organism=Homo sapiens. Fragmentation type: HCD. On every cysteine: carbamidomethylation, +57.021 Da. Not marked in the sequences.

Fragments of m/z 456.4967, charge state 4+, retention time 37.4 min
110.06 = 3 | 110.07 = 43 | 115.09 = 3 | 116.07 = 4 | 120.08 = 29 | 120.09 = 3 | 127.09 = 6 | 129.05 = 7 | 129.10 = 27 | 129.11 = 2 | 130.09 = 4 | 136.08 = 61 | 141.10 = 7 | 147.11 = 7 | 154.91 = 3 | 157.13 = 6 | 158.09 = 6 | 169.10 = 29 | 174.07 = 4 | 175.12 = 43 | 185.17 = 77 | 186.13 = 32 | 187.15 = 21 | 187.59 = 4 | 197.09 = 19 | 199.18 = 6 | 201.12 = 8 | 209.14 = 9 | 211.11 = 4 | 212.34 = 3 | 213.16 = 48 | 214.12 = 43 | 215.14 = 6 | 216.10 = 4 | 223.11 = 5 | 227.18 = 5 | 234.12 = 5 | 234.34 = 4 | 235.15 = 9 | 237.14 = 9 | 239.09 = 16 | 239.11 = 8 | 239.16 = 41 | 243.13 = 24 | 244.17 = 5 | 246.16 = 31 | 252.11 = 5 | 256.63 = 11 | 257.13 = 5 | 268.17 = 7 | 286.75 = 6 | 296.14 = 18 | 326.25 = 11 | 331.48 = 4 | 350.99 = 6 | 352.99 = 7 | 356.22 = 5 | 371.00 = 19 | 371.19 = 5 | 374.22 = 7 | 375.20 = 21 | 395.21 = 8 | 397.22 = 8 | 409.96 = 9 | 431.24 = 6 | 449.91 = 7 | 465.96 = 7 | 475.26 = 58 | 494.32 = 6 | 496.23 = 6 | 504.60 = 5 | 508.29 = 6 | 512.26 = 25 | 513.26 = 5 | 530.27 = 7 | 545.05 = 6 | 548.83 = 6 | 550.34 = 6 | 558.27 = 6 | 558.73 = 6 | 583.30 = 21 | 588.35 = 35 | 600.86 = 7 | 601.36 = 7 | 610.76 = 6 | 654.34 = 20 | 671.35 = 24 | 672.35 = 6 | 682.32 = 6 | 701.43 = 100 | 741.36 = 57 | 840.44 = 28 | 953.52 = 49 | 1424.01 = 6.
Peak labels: 175.12 (y1 +R); 246.16 (y2 +A); 375.20 (y3 +E); 512.26 (y4 +H); 256.63 (y4(2+)); 583.30 (y5 +A); 654.34 (y6 +A); 741.36 (y7 +S); 371.19 (y7(2+)); 840.44 (y8 +V); 953.52 (y9 +L); 397.22 (y11(3+) +HV); 449.91 (y13(3+) +GT); 214.12 (b2 +VN); 158.09 (y1-17); 197.09 (b2-17); 186.13 (a2); 296.14 (int. GTH); 395.21 (int. GTHV); 110.07 (imm(H)); 136.08 (imm(Y))
Possible peptides:
1. VNVYGTHVLVSAAHEAR (prob. 0.99)
Modifications: none
Chemical formula: C80H127N25O24
Precursor mass error: +5.0 ppm
Explained intensity: 39%
Protein: dTDP-D-glucose 4,6-dehydratase (TGDS, O95455)
Location: 117-133
Residues the ladder does not order: V1-N2, V3-Y4, G5-T6, H7-V8